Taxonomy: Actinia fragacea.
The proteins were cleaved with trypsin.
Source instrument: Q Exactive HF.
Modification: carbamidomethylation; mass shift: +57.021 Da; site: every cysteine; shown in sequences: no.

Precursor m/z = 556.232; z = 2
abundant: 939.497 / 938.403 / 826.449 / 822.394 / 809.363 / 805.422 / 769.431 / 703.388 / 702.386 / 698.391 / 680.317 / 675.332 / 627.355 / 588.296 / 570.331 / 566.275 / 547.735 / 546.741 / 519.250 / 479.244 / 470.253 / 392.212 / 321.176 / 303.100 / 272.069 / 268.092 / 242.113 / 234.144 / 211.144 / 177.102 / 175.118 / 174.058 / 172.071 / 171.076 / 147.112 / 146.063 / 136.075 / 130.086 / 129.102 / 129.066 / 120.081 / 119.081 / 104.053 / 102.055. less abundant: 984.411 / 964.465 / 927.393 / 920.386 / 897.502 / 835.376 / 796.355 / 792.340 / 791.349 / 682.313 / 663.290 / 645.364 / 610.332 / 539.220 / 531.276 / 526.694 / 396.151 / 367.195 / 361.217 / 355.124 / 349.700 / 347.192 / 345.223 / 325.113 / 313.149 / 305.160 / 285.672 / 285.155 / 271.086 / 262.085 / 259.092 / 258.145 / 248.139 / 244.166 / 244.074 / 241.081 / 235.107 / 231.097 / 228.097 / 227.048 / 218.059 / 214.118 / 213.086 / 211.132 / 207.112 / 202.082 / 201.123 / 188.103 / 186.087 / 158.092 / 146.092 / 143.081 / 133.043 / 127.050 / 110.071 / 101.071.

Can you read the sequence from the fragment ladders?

The precursor at m/z 556.232, charge 2+, has a neutral mass of 1110.449 Da.

The y series is read from the C-terminus and starts from water plus a proton (19.018):
y1 147.112: +128.094 = K
y2 234.144: +87.032 = S
y3 321.176: +87.032 = S
y4 392.212: +71.036 = A
y5 479.244: +87.032 = S
y6 566.275: +87.031 = S
y7 680.317: +114.042 = N
y8 809.363: +129.046 = E
y9 938.403: +129.040 = E
The last y ion falls 173.05 short of MH+, which corresponds to M with the terminal +42.01

b ladder, starting at 1.007 for a proton, read from the N-terminus:
b1 174.058: +173.051 = M with the terminal +42.01
b2 303.100: +129.042 = E

Matched to [Acetyl]-MEENSSASSK, 1110.450 Da calc.

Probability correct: 99%
Explained peaks:
102.055 → Imm-E
104.053 → Imm-M
129.102 → y1-H2O
130.086 → y1-NH3
146.063 → a1
147.112 → y1
174.058 → b1
234.144 → y2
303.100 → b2
321.176 → y3
392.212 → y4
479.244 → y5
566.275 → y6
663.290 → y7-NH3
680.317 → y7
791.349 → y8-H2O
792.340 → y8-NH3
809.363 → y8
920.386 → y9-H2O
938.403 → y9
Another precursor seems to contribute: QCFSGPSAEK (2+, m/z 555.75): y3 347.192, y5 531.276, y6 588.296, y7 675.332, y8 822.394